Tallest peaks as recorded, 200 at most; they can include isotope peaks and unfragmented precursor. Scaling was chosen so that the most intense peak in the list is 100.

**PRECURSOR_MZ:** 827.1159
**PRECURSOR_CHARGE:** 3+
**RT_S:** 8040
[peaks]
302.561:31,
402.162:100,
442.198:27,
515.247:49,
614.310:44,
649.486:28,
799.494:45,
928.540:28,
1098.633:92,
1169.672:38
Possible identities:
1. DASGALVPASDALAAAGIEPLTLVEK (confidence 0.90)
Modified residues: none; Chemical formula: C109H183N27O38; Theoretical neutral mass: 2478.3217 Da; Precursor mass error: +1.7 ppm; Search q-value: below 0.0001; Source protein: Histidine ammonia-lyase (hutH, A0AAJ6ANP9); Location: 168-193; Neutral mass: 2478.326 Da; Order not shown by the fragments: D1-A5, P8-A15, G17-I18, P20-K26
Assignments: b5 402.162 | y10 1098.633 | b6 515.247 | y7 799.494 | b7 614.310 | y11 1169.672 | y8 928.540

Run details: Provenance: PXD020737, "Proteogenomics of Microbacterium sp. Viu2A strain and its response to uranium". Organism of origin: Microbacterium sp. The sample: strain: Viu2A. For digestion, trypsin was used. Acquisition was done on Q Exactive HF.